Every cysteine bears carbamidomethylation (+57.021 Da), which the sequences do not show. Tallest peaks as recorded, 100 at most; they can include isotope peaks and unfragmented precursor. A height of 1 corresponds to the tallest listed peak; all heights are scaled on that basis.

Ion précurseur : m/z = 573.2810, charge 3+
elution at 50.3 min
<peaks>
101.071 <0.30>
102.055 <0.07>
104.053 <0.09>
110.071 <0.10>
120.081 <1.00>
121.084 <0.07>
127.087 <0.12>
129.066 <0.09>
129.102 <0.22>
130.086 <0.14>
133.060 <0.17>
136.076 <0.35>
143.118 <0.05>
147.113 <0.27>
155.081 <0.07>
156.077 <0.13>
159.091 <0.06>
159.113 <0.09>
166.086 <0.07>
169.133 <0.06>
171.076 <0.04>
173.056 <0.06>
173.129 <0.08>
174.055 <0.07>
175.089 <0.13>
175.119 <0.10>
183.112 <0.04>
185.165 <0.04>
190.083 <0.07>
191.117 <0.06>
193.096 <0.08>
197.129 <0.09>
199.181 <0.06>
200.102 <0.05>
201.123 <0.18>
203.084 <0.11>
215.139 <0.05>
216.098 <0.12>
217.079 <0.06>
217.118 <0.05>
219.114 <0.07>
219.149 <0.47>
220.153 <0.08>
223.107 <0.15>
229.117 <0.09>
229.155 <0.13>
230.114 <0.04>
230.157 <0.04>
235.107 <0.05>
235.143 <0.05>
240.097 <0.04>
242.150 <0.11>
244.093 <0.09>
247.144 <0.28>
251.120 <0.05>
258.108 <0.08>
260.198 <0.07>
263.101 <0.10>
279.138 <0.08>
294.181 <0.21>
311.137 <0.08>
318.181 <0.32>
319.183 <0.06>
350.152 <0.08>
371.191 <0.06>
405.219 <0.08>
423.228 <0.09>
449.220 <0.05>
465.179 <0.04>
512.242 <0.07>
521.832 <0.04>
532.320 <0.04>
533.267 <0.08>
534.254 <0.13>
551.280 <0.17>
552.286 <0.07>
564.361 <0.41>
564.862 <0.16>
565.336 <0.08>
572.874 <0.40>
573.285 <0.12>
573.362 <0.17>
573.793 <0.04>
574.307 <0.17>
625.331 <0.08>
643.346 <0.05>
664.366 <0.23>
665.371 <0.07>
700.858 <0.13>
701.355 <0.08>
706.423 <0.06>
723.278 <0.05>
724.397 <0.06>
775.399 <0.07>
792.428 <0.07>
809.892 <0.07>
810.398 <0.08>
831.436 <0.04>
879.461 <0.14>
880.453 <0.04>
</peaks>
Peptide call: VFAMFDQSQIQEFK, 0.99
Modified residues: none
Share of listed intensity explained: 44%
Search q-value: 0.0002
Measured neutral mass: 1716.821 Da
Peptide ends: one end was not made by the enzyme
Order not shown by the fragments: F5-Q7
Annotation:
120.081	F immonium
219.149	a2+
318.181	b3+
101.071	Q immonium
247.144	b2+
147.113	y1+
664.366	y5+
129.102	y1-H2O+
294.181	y2+
551.280	y4+
130.086	y1-NH3+
879.461	y7+
534.254	y4-NH3+
423.228	y3+
104.053	M immonium
405.219	y3-H2O+
533.267	y4-H2O+
810.398	y13++ isotope
220.153	a2+ isotope
350.152	internal-FAM
121.084	F immonium isotope
665.371	y5+ isotope
809.892	y13++
775.399	y6-NH3+
552.286	y4+ isotope
102.055	E immonium
792.428	y6+
371.191	internal-IQE
319.183	b3+ isotope
449.220	b4+
465.179	internal-AMFD

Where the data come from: Taxonomy: Homo sapiens. Conditions of this sample: strain: HEK293T; material: cell lysate; extract: anti-FLAG immunoprecipitate, 3×FLAG peptide eluate; time: 48 h after transfection. Protease: trypsin. Instrument and fragmentation method: Q Exactive HF, HCD.